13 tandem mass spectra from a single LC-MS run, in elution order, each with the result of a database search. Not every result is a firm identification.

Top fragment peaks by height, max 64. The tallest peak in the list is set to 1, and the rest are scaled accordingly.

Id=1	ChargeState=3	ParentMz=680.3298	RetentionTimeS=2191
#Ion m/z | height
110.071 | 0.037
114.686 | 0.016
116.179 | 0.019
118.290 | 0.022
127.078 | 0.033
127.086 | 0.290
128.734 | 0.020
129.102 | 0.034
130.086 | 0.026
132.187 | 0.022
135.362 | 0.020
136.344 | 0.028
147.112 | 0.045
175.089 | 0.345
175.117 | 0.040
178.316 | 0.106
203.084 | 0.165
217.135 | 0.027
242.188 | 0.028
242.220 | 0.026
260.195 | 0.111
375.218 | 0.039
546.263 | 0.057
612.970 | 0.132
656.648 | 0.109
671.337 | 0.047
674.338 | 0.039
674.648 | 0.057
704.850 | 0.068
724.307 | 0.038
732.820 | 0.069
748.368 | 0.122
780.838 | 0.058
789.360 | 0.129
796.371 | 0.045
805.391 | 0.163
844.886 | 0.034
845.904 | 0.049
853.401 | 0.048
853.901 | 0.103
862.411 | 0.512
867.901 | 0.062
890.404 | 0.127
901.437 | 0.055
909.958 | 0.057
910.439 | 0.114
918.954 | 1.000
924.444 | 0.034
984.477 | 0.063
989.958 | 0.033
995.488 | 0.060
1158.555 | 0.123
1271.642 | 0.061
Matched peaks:
ion	m/z
y1 +K	147.112
y2 +L	260.195
y3 +D	375.218
y8	995.488
y9 +Y	1158.555
y10 +I	1271.642
y11^2+ +H	704.850
y12^2+ +S	748.368
y13^2+ +N	805.391
y14^2+ +N	862.411
y15^2+ +L	918.954
y15^3+	612.970
y16^2+ +M	984.477
y16^3+	656.648
b2 +AM	203.084
b15^2+	890.404
y1-18	129.102
y1-17	130.086
y2-18	242.188
y13-18^2+	796.371
y14-18^2+	853.401
y14-17^2+	853.901
y15-18^2+	909.958
y15-17^2+	910.439
a2	175.089
prec-18^3+	674.338
prec-17^3+	674.648
immonium H	110.071
Ranking:
#1 AMLNNSHIYH[+15.9949]QTTHDLK - 0.35
#2 AMLNNSHIYHQTTH[+15.9949]DLK - 0.35
Positional isomers that this scan does not fully resolve.

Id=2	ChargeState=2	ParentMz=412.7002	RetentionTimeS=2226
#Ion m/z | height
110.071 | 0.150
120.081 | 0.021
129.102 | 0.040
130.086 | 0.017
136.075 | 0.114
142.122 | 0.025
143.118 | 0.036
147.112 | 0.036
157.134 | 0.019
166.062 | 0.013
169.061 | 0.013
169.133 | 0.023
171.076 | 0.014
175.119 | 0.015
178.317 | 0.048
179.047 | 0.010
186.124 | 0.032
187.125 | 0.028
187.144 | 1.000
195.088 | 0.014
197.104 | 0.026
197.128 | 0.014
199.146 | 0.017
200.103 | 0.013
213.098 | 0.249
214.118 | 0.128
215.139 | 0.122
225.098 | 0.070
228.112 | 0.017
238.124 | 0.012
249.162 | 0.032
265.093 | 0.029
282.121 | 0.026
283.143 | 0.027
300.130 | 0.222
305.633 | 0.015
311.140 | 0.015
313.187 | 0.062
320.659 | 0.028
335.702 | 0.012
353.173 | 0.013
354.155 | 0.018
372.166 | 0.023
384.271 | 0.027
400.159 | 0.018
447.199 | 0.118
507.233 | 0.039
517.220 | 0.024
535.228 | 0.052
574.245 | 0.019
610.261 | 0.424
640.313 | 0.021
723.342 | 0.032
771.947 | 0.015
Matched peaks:
ion	m/z
y2 +HG	213.098
y3 +S	300.130
y4 +F	447.199
y5 +Y	610.261
y5^2+	305.633
y6 +L	723.342
b2 +TL	215.139
y2-18	195.088
y3-18	282.121
y6-18^2+	353.173
b2-18	197.128
a2	187.144
SH-28 internal	197.104
SH internal	225.098
YF-28 internal	283.143
YF internal	311.140
FSH-18 internal	354.155
FSH internal	372.166
YFSH internal	535.228
immonium H	110.071
immonium F	120.081
immonium Y	136.075
Ranking:
#1 TLYFSHG - 0.98
Elemental formula: C39H53N9O11
Matched intensity: 76%
Cleavages seen: 5 of 6

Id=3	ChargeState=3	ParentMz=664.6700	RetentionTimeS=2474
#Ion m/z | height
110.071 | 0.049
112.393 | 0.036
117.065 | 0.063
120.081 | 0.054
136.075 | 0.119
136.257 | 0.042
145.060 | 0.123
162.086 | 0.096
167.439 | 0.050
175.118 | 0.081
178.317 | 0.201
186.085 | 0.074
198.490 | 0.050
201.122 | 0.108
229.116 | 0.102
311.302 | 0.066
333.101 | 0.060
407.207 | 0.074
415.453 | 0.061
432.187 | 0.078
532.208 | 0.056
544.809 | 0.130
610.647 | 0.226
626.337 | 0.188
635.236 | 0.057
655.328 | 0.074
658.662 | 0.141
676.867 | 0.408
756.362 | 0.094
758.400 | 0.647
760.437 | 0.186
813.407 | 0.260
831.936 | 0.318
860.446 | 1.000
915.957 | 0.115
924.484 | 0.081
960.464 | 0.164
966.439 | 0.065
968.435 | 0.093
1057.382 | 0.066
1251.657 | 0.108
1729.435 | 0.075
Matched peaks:
ion	m/z
y7	760.437
y10^2+ +TAR	544.809
y11^2+ +Y	626.337
y12^2+ +T	676.867
y13^2+ +Y	758.400
y14^2+ +F	831.936
y15^2+ +G	860.446
y16^2+ +Q	924.484
b2 +SG	145.060
y16-17^2+	915.957
a2	117.065
prec-18^3+	658.662
GQ internal	186.085
immonium F	120.081
immonium Y	136.075
Ranking:
#1 SGQGFYTYTARPPPPPQK - 0.90
Elemental formula: C92H134N24O26
Matched intensity: 59%
Cleavages seen: 8 of 17

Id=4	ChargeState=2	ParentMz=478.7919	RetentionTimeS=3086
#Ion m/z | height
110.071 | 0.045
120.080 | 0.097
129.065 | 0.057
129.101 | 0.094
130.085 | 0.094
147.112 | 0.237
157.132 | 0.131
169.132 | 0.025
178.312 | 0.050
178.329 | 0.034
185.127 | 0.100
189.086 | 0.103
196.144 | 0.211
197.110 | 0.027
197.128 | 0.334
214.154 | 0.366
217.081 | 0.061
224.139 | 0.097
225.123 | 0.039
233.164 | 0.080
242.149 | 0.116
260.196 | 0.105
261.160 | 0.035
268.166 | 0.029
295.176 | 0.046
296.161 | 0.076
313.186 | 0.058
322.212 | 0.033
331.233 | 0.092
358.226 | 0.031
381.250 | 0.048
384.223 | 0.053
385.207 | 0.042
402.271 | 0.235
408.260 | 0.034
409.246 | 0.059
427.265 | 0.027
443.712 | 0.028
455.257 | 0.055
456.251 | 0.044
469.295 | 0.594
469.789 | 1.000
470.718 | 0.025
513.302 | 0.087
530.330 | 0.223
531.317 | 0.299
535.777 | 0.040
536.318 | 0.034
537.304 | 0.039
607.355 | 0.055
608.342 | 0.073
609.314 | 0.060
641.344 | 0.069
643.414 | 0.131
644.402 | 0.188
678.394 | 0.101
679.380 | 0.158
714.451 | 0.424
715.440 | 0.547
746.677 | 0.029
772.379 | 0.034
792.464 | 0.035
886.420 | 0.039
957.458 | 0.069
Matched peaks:
ion	m/z
y1 +K	147.112
y2 +I	260.196
y3 +A	331.233
y4 +A	402.271
y5 +Q[+0.9840]	531.317
y6 +L	644.402
y7 +A	715.440
y7^2+	358.226
b2 +QI	242.149
b3 +A	313.186
y1-18	129.101
y1-17	130.085
b2-18	224.139
b2-17	225.123
b3-18	295.176
b3-17	296.161
b4-18	408.260
b4-17	409.246
b5-18	537.304
b6-18	608.342
b6-17	609.314
b7-18	679.380
b8-18	792.464
a2	214.154
prec-18^2+	469.789
IA-28 internal	157.132
IA internal	185.127
ALQ[+0.9840]A internal	385.207
Ranking:
#1 QIALQ[+0.9840]AAIK - 0.55
#2 QIALQAAIK as its M+1 isotope - 0.45
A deamidated peptide is hard to tell from a heavier isotope of the unmodified one.

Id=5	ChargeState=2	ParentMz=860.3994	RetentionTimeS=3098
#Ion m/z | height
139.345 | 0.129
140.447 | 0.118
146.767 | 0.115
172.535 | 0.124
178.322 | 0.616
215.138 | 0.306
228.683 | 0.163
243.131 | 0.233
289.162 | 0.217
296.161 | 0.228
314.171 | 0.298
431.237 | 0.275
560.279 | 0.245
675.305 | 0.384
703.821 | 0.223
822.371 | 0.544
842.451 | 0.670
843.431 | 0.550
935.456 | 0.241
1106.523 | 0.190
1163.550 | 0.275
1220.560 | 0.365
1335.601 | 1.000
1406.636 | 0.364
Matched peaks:
ion	m/z
y3 +QQR	431.237
y4 +E	560.279
y5 +D	675.305
y6 +F	822.371
y7 +L	935.456
y9 +GN	1106.523
y10 +G	1163.550
y11 +G	1220.560
y12 +N[+0.9840]	1335.601
y13 +A	1406.636
y13^2+	703.821
b2 +EL	243.131
b3 +A	314.171
b3-18	296.161
a2	215.138
Ranking:
#1 ELAAN[+0.9840]GGGNLFDEQQR - 0.90
Elemental formula: C71H110N22O28
Matched intensity: 66%
Cleavages seen: 11 of 15

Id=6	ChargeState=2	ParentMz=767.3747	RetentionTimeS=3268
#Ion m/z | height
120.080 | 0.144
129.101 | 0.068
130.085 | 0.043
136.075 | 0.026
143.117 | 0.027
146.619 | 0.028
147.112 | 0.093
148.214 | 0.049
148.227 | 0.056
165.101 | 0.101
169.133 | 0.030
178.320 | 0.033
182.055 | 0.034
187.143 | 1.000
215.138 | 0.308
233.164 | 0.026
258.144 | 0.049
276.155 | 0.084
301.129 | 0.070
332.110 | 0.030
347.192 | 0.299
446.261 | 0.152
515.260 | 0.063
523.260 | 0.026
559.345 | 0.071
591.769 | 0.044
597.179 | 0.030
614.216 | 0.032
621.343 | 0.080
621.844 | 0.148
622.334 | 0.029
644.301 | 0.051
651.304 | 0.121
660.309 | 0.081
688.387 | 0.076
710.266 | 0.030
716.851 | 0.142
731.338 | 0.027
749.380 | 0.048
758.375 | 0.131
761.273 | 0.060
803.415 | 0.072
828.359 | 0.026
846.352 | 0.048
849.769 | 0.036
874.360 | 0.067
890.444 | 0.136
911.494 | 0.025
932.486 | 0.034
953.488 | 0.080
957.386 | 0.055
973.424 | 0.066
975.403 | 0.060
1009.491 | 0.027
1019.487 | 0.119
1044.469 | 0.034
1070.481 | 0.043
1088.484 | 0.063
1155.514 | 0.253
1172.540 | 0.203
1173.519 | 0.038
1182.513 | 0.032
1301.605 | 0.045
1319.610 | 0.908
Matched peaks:
ion	m/z
y1 +K	147.112
y2 +E	276.155
y3 +A	347.192
y4 +V	446.261
y5 +L	559.345
y6 +E	688.387
y7 +D	803.415
y8 +S	890.444
y9 +E	1019.487
y10 +H[+15.9949]	1172.540
y11 +F	1319.610
y11^2+	660.309
y12^2+ +I	716.851
b2 +TI	215.138
b4 +FH[+15.9949]	515.260
b5 +E	644.301
b6 +S	731.338
b7 +D	846.352
b8 +E	975.403
b9 +L	1088.484
y1-18	129.101
y1-17	130.085
y2-18	258.144
y10-17	1155.514
y11-18	1301.605
y11-18^2+	651.304
b7-18	828.359
b8-18	957.386
b9-18	1070.481
a2	187.143
prec-18^2+	758.375
FH[+15.9949] internal	301.129
ESD internal	332.110
immonium F	120.080
Ranking:
#1 TIFH[+15.9949]ESDELVAEK - 0.90
Elemental formula: C67H104N16O25
Matched intensity: 79%
Cleavages seen: 12 of 12

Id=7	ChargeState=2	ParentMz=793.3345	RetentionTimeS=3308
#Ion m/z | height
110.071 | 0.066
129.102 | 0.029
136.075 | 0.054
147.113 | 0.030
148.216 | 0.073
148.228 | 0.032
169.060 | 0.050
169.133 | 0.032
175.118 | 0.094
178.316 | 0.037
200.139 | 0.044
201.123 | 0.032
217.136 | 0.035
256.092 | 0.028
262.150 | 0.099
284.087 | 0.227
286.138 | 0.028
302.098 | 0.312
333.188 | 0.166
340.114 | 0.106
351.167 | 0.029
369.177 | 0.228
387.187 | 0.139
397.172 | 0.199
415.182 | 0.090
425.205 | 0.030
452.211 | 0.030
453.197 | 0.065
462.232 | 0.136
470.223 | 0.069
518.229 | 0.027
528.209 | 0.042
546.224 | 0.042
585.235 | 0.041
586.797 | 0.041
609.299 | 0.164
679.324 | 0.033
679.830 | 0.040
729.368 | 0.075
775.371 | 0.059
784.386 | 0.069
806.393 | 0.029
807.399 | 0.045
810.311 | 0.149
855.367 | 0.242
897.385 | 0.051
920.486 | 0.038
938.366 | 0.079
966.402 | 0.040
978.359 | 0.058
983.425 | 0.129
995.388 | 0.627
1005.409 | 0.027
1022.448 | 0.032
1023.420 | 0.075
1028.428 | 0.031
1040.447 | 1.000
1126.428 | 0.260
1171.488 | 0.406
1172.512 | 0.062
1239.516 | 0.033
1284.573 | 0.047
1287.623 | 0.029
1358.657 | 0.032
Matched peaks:
ion	m/z
y1 +R	175.118
y2 +S	262.150
y3 +A	333.188
y4 +E	462.232
y5 +F	609.299
y9^2+	585.235
b3 +EGD	302.098
b4 +L	415.182
y8-17	1005.409
b2-18	169.060
b3-18	284.087
b4-18	397.172
a4	387.187
GDL internal	286.138
Ranking:
#1 EGDLM[+15.9949]GQC[+125.0477]FEASR as its M+2 isotope - 0.85
Elemental formula: C64H98N18O25S2
Matched intensity: 26%
Cleavages seen: 7 of 12

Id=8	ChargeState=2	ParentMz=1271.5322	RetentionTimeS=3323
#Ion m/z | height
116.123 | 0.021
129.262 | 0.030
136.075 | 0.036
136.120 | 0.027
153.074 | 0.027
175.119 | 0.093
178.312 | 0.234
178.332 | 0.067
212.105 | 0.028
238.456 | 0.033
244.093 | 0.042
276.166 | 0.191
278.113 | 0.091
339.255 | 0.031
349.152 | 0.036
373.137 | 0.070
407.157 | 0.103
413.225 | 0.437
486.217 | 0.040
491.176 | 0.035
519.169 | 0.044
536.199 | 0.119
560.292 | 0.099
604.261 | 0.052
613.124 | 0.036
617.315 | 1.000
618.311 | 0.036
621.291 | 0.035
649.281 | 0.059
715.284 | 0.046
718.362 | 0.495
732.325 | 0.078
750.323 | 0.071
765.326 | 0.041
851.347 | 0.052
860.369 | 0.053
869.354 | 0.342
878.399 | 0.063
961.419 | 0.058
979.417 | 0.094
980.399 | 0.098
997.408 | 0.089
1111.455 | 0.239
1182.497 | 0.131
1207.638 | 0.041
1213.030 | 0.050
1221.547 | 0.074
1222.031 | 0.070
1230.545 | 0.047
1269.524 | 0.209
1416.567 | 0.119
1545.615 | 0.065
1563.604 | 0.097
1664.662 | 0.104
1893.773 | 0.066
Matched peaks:
ion	m/z
y1 +R	175.119
y2 +T	276.166
y3 +H	413.225
y4 +F	560.292
y5 +G	617.315
y6 +T	718.362
y7 +C[+47.9847]	869.354
y8 +Q	997.408
y9 +N	1111.455
y10 +A	1182.497
y11 +S	1269.524
y12 +M[+15.9949]	1416.567
y13 +F	1563.604
y14 +T	1664.662
y16 +TQ	1893.773
b2 +YN	278.113
b3 +E	407.157
b4 +E	536.199
b5 +L	649.281
b6 +T	750.323
b7 +Q	878.399
y7-18	851.347
y8-18	979.417
y8-17	980.399
y13-18	1545.615
b4-17	519.169
b6-18	732.325
b7-18	860.369
b8-18	961.419
NE internal	244.093
NEE internal	373.137
NEEL internal	486.217
immonium Y	136.075
Ranking:
#1 YNEELTQTFM[+15.9949]SANQC[+47.9847]TGFHTR - 0.90
Elemental formula: C105H156N30O40S2
Matched intensity: 82%
Cleavages seen: 19 of 20

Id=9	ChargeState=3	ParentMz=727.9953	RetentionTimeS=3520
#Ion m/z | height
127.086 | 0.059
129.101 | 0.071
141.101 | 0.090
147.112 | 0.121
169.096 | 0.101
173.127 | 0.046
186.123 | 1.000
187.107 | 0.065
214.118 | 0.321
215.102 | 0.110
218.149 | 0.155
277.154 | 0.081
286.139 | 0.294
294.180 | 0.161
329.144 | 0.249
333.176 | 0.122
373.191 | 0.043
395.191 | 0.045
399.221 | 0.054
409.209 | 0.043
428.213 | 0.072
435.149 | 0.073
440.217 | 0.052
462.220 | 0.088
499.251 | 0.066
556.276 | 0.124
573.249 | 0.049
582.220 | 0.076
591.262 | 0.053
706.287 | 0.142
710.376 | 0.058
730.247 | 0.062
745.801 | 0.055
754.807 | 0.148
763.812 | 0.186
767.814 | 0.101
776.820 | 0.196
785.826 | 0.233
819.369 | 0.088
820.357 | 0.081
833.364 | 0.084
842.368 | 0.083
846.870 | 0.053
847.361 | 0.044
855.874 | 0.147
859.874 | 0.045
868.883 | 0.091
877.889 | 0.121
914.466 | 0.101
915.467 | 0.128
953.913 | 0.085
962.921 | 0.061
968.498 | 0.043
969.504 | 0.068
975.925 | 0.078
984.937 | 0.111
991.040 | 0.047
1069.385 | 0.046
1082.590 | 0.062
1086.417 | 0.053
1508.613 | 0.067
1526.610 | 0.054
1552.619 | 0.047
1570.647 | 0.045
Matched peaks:
ion	m/z
y1 +K	147.112
y2 +A	218.149
y3 +D	333.176
y4 +E	462.220
y5 +E	591.262
y6 +D	706.287
y7 +L	819.369
y9 +NE[+23.9581]	1086.417
y14	1570.647
y14^2+	785.826
y15^2+ +L	842.368
y16^2+ +A	877.889
y18^2+ +DV	984.937
b2 +NV	214.118
b3 +D	329.144
b4 +V	428.213
b5 +A	499.251
b10	968.498
y1-18	129.101
y5-18	573.249
y9-17	1069.385
y14-18	1552.619
y14-18^2+	776.820
y15-18^2+	833.364
y16-18^2+	868.883
y18-18^2+	975.925
a2	186.123
VD-28 internal	187.107
VD internal	215.102
DVA internal	286.139
DVAL internal	399.221
Ranking:
#1 NVDVALPSATQNELDEEDAK with an aluminium ion in place of three protons (+23.958 Da); the site is not settled - 0.90

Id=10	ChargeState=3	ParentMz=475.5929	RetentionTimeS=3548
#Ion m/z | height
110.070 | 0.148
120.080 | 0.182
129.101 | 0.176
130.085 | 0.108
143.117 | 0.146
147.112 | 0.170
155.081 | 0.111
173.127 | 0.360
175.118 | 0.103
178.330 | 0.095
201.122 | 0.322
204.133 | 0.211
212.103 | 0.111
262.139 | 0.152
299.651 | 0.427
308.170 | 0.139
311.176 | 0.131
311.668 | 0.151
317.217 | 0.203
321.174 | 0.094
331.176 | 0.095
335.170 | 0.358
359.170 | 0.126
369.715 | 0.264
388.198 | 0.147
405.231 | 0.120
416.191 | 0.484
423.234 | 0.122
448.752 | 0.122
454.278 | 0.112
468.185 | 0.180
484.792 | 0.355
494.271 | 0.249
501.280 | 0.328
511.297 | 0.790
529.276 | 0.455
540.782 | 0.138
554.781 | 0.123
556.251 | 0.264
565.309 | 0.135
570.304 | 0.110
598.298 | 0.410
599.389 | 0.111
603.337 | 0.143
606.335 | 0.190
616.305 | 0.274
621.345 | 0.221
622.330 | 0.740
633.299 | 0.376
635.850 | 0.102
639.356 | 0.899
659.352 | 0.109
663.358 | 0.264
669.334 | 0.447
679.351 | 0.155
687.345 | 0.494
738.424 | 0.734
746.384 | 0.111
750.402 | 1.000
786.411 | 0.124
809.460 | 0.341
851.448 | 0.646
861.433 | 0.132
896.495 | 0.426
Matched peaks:
ion	m/z
y1 +K	147.112
y2 +G	204.133
y3 +L	317.217
y4 +H	454.278
y5 +G	511.297
y6 +Q	639.356
y7 +V	738.424
y7^2+	369.715
y8 +A	809.460
y8^2+	405.231
y9 +S	896.495
y9^2+	448.752
y13^2+	635.850
b2 +PG	155.081
b3 +G	212.103
b4 +F	359.170
b5 +G	416.191
b6 +L	529.276
b7 +S	616.305
b8 +A	687.345
b9 +V	786.411
b12^2+ +QGH	554.781
y1-18	129.101
y1-17	130.085
y5-17	494.271
y6-17	622.330
y6-17^2+	311.668
b7-18	598.298
b8-18	669.334
a4	331.176
a5	388.198
a6	501.280
a8	659.352
LS-28 internal	173.127
LS internal	201.122
GHL internal	308.170
immonium H	110.070
immonium F	120.080
Ranking:
#1 PGGFGLSAVQGHLGK - 0.99
Elemental formula: C64H101N19O18
Matched intensity: 64%
Cleavages seen: 13 of 14

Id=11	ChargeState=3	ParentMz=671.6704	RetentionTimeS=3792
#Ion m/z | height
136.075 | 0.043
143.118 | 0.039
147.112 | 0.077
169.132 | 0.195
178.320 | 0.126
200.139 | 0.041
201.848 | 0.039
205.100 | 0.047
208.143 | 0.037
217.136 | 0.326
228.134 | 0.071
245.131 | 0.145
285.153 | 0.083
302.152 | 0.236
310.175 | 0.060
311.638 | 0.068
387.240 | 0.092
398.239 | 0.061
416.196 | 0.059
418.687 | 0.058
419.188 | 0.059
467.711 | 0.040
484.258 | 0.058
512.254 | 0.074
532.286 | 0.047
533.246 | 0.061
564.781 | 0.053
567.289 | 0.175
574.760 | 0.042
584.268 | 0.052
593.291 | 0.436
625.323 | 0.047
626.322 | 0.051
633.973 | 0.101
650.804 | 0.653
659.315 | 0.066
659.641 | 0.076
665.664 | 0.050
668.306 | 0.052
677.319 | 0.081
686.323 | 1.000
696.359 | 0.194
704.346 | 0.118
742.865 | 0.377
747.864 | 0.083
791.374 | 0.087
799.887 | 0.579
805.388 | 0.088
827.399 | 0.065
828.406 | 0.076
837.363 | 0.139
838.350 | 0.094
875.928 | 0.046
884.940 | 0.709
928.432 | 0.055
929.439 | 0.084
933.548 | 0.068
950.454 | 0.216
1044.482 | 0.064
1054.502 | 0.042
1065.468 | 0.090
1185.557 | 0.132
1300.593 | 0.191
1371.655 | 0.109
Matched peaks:
ion	m/z
y5	567.289
y6 +H	704.346
y7 +T	805.388
y10^2+ +GH[+15.9949]L	564.781
y11^2+ +G	593.291
y12 +D	1300.593
y12^2+	650.804
y13^2+ +A	686.323
y14^2+ +L	742.865
y15^2+ +N	799.887
y17^2+ +GL	884.940
y18^2+ +M	950.454
y18^3+	633.973
b2 +IM	245.131
b3 +G	302.152
y9-17	1054.502
y13-18^2+	677.319
y15-17^2+	791.374
y17-18^2+	875.928
b5-17	512.254
a2	217.136
prec-18^3+	665.664
LN-28 internal	200.139
LN internal	228.134
GLN internal	285.153
GLNL internal	398.239
MGLN internal	416.196
immonium Y	136.075
Ranking:
#1 IMGLNLADGGH[+15.9949]LTHGAYTR - 0.70

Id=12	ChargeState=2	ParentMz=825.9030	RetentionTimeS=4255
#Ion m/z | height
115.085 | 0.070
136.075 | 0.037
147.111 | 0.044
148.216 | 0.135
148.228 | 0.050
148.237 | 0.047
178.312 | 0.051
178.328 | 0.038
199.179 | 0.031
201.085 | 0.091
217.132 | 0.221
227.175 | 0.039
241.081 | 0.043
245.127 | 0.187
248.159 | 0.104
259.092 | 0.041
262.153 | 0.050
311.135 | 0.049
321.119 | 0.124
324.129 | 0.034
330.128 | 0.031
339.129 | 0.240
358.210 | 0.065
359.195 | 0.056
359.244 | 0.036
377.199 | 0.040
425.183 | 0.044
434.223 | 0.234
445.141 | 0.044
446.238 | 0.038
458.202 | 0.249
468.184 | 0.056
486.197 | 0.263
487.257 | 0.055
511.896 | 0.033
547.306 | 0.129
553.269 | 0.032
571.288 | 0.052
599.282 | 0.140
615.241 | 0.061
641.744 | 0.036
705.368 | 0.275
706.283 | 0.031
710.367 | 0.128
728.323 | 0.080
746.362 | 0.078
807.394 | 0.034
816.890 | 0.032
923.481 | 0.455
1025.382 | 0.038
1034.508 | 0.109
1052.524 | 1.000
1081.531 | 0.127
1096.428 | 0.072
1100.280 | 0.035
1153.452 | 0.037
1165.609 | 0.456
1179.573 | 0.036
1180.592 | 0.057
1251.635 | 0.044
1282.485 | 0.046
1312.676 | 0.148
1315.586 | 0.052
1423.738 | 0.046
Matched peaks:
ion	m/z
y1 +K	147.111
y2 +T	248.159
y3 +E	377.199
y4 +G	434.223
y5 +L	547.306
y6 +Y	710.367
y8 +VN	923.481
y9 +E	1052.524
y10 +I	1165.609
y11 +F	1312.676
y12^2+ +P	705.368
b4	339.129
b5 +F	486.197
b6 +I	599.282
b7 +E	728.323
y3-18	359.195
y9-18	1034.508
b4-18	321.119
b5-18	468.184
a4	311.135
a5	458.202
a6	571.288
prec-18^2+	816.890
PF-28 internal	217.132
PF internal	245.127
PFI internal	358.210
PFIE internal	487.257
immonium Y	136.075
Ranking:
#1 D[-18.0106]GSPFIEVNYLGETK - 0.50
#2 DGS[-18.0106]PFIEVNYLGETK - 0.40
Positional isomers that this scan does not fully resolve.

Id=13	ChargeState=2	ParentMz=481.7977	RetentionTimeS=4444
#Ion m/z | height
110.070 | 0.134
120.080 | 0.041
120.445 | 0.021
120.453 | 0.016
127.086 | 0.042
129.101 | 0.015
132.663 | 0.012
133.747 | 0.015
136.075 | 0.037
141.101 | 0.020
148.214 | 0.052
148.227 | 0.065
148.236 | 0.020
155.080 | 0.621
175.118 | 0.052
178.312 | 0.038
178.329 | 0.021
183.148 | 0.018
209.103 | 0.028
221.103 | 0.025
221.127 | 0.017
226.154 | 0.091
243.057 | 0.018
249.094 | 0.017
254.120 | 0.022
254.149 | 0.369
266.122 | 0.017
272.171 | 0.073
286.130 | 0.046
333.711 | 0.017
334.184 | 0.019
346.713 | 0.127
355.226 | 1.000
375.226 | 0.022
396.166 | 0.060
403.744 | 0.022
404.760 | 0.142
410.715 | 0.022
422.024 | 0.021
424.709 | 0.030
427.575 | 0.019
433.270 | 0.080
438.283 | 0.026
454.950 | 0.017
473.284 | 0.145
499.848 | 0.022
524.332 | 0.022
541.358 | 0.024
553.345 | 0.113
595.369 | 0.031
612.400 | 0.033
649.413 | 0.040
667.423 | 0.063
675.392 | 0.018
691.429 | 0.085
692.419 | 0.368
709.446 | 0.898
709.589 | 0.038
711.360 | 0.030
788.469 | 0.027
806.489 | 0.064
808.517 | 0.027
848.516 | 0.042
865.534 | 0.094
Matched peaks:
ion	m/z
y1 +R	175.118
y2 +P	272.171
y4 +LR	541.358
y5 +A	612.400
y6 +P	709.446
y6^2+	355.226
y7 +V	808.517
y7^2+	404.760
y8 +G	865.534
y8^2+	433.270
b2 +PG	155.080
b3 +V	254.149
b7	691.429
b8 +P	788.469
y4-17	524.332
y5-17	595.369
y6-17	692.419
y6-17^2+	346.713
y8-17	848.516
a2	127.086
a3	226.154
prec-17^2+	473.284
PALR internal	438.283
Ranking:
#1 PGVPALRPR - 0.99
Elemental formula: C43H75N15O10
Matched intensity: 77%
Cleavages seen: 7 of 8

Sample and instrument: Organisms in this study: Yarrowia lipolytica and Rhodotorula toruloides. Sample conditions: strain: IFO0880; material: cells; method: label-free data-dependent acquisition, Orbitrap Fusion Lumos. Protein cleavage by trypsin. Dissociation method: HCD.